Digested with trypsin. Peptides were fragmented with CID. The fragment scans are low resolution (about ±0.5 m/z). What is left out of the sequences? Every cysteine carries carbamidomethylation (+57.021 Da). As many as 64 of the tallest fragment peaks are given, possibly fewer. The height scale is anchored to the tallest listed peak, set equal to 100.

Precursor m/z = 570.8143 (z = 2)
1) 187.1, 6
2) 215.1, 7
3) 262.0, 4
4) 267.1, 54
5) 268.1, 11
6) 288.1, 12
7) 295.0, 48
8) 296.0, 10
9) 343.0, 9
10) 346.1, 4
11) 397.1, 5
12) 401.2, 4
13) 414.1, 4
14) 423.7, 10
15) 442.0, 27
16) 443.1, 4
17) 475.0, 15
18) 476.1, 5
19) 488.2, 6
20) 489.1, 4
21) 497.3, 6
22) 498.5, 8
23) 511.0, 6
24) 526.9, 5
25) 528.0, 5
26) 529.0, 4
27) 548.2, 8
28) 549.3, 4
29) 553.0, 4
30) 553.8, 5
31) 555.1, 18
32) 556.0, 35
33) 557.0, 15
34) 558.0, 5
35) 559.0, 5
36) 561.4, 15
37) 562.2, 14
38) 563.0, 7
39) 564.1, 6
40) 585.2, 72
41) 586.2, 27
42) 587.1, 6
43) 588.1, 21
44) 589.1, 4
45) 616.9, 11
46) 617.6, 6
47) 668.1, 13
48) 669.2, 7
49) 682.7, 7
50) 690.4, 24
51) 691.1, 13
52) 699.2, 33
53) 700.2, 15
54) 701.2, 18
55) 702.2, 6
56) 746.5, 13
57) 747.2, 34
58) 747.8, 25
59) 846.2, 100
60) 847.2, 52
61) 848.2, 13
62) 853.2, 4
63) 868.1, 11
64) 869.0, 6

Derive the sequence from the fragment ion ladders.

Precursor m/z = 570.8143, charge = 2+, neutral mass = 1139.614 Da.

Take water plus a proton (19.018) as the start and read the y series from the C-terminus:
y2 288.1: +269.1 = a gap that could be L/I + R
y3 401.2: +113.1 = L/I
y4 488.2: +87.0 = S
y5 585.2: +97.0 = P
y6 699.2: +114.0 = N
y7 846.2: +147.0 = F
Whole peptide (MH+) minus the last y ion: 294.4 = a gap that could be F + F, or F + M(+15.99), or M + Y, or M(+15.99) + M(+15.99)

Reading the b ions from the N-terminus, with a proton (1.007) as the start:
b2 295.0: +294.0 = a gap that could be F + F, or F + M(+15.99), or M + Y, or M(+15.99) + M(+15.99)
b3 442.0: +147.0 = F
b4 556.0: +114.0 = N
b? 853.2: +297.2 = a gap that could be C(+57.02) + H
From the end of the b ladder to the whole peptide (MH+, less water): 269.4 = a gap that could be L/I + R

What the steps support is (294.0 Da)FNPSL(269.1 Da); they leave the rest open. L is written for L/I.

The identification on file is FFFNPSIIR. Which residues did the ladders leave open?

FF accounts for the 294.0 gap (calc. 294.137).
IR accounts for the 269.1 gap (calc. 269.185).
Peptide mass: 1139.613 Da (calculated).

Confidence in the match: confident
Identified fragments: a_2 267.1 | y_2 288.1 | b_2 295.0 | y_3 401.2 | a_3 414.1 | y_7++ 423.7 | b_3 442.0 | b_3 13C 443.1 | y_4 488.2 | b_4 556.0 | b_4 13C 557.0 | y_5 585.2 | y_5 13C 586.2 | y_6 699.2 | y_6 13C 700.2 | y_7 846.2 | y_7 13C 847.2 | b_7 853.2